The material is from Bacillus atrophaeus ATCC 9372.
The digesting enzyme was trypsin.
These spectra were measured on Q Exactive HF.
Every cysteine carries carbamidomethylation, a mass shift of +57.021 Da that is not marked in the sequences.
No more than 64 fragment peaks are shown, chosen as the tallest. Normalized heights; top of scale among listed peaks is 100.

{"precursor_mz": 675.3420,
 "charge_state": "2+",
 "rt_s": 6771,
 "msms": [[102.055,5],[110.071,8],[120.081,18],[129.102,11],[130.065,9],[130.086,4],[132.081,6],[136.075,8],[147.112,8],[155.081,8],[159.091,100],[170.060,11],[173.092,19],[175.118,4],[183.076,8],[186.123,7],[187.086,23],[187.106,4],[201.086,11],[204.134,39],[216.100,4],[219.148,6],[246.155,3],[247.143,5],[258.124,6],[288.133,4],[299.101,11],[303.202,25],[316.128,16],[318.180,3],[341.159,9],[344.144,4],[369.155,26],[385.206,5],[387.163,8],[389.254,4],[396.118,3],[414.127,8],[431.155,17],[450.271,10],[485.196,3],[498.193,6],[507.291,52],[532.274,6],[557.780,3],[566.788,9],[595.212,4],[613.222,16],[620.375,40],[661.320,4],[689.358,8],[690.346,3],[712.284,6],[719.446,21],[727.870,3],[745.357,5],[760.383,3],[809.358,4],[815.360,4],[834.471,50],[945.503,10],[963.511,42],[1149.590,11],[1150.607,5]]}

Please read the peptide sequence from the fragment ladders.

The uncharged mass of the precursor at m/z 675.3420 (2+) is 1348.669 Da.

With water plus a proton (19.018) as the starting point, the y ladder from the C-terminus reads:
y1 147.112: +128.094 = K
y2 204.134: +57.022 = G
y3 303.202: +99.068 = V
y4 450.271: +147.069 = F
y5 507.291: +57.020 = G
y6 620.375: +113.084 = L/I
y7 719.446: +99.071 = V
y8 834.471: +115.025 = D
y9 963.511: +129.040 = E
y10 1149.590: +186.079 = W
Last y -> MH+ (whole peptide): 200.09 = a gap (could be A + E, in either order)

With a proton (1.007) as the starting point, the b ladder from the N-terminus reads:
b2 201.086: +200.079 = a gap (could be A + E, in either order)
b3 387.163: +186.077 = W

From these steps alone: <200.079>WEDVLGFVGK. Mass does not tell L from I, so L stands for either.

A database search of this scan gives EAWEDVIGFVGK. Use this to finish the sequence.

200.079: EA, 200.080 by calculation
The peptide's calculated mass is 1348.666 Da.

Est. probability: 99%
Peaks accounted for:
m/z 147.112: y1
m/z 204.134: y2
m/z 303.202: y3
m/z 450.271: y4
m/z 507.291: y5
m/z 620.375: y6
m/z 719.446: y7
m/z 834.471: y8
m/z 963.511: y9
m/z 1149.590: y10
m/z 201.086: b2
m/z 387.163: b3
m/z 129.102: y1-H2O
m/z 130.086: y1-NH3
m/z 186.123: y2-H2O
m/z 187.106: y2-NH3
m/z 945.503: y9-H2O
m/z 566.788: y10-NH3^2+
m/z 183.076: b2-H2O
m/z 369.155: b3-H2O
m/z 498.193: b4-H2O
m/z 613.222: b5-H2O
m/z 102.055: a1
m/z 173.092: a2
m/z 219.148: int(FV-CO)
m/z 247.143: int(FV)
m/z 258.124: int(AW)
m/z 288.133: int(WE-CO)
m/z 316.128: int(WE)
m/z 318.180: int(IGF)
m/z 344.144: int(EDV)
m/z 385.206: int(DVIG)
m/z 431.155: int(WED)
m/z 120.081: imm F
m/z 159.091: imm W